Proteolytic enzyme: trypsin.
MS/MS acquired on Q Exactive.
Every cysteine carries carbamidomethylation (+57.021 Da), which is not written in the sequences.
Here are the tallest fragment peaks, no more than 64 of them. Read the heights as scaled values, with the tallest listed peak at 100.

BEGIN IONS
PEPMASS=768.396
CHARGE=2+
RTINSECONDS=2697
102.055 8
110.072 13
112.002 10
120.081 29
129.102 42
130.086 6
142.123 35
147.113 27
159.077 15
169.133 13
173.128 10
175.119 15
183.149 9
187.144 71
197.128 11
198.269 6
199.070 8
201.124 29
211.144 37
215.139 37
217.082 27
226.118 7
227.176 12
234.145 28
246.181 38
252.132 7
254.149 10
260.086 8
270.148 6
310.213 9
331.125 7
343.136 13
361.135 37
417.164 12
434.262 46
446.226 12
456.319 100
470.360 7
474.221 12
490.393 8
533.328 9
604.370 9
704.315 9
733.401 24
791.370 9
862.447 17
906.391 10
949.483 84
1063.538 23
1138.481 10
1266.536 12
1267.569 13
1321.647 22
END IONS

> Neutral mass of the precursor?
1534.777 Da, found by subtracting 1.00728 from the m/z and multiplying the difference by 2.

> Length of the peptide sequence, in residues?
The peptide has 15 residues.

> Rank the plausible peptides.
ITGSDISEEAVSLSK, probability 99%

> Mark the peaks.
949.483 y9; 187.144 a2; 434.262 y4; 129.102 y1-H2O; 215.139 b2; 361.135 int(TGSD); 234.145 y2; 147.113 y1; 733.401 y7; 1321.647 y13; 862.447 y8; 417.164 int(SEEA); 446.226 a5; 474.221 b5; 197.128 b2-H2O; 254.149 b3-H2O; 533.328 y5; 604.370 y6; 260.086 int(GSD); 102.055 immonium E; 130.086 y1-NH3

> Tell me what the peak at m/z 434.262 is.
The peak at m/z 434.262 is the ion y4, which here means the last 4 residues (SLSK), charge 1+.

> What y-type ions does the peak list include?
y1, y2, y4, y5, y6, y7, y8, y9 and y13.

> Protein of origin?
rRNA (Guanine-N(2)-)-methyltransferase (TPE_0636, S5ZKQ5, Treponema pedis), residues 262 to 276.

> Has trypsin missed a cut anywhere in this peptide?
None were missed.